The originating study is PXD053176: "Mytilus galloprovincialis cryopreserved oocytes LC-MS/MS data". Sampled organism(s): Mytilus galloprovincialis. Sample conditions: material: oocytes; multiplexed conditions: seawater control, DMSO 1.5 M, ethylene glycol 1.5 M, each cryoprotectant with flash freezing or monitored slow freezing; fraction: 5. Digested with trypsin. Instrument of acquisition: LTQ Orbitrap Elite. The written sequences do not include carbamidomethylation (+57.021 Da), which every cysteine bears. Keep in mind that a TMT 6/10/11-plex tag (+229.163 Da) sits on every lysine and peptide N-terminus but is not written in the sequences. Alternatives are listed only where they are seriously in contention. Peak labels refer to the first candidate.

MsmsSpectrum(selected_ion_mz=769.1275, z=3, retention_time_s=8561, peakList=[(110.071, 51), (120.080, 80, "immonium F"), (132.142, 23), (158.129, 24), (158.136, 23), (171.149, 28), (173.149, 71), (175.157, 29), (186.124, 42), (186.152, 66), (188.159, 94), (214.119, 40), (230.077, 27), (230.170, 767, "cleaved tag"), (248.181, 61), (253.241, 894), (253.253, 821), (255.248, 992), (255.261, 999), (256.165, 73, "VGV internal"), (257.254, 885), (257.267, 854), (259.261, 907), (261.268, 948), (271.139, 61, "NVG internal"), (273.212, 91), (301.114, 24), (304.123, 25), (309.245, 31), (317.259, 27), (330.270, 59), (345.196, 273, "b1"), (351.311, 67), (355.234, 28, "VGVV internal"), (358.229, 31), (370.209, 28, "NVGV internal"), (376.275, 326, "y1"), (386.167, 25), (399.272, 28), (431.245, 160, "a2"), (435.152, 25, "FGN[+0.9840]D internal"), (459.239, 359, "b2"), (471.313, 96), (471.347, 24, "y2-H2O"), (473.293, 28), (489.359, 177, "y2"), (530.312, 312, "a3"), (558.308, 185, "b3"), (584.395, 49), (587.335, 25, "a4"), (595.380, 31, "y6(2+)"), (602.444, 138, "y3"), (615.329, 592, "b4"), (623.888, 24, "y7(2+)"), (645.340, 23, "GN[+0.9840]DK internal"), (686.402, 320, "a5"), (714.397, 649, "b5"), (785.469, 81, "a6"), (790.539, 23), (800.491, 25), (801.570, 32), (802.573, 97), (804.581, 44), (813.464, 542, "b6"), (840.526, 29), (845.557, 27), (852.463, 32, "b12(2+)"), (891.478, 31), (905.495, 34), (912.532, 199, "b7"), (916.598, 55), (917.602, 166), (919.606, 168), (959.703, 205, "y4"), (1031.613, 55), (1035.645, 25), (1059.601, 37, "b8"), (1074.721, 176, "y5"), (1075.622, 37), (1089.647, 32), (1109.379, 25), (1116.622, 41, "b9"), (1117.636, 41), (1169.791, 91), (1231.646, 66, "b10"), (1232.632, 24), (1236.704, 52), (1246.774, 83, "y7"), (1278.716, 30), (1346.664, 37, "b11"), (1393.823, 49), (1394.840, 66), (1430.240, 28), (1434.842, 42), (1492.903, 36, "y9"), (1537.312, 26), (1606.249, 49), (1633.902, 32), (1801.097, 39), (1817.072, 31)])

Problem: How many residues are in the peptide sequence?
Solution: Residues: 15.

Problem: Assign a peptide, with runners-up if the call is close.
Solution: {"DNVGVVVFGN[+0.9840]DKLIK": 0.99}

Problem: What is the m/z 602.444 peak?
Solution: At m/z 602.444 the ion is y3, which denotes the last 3 residues (LIK), charge 1+.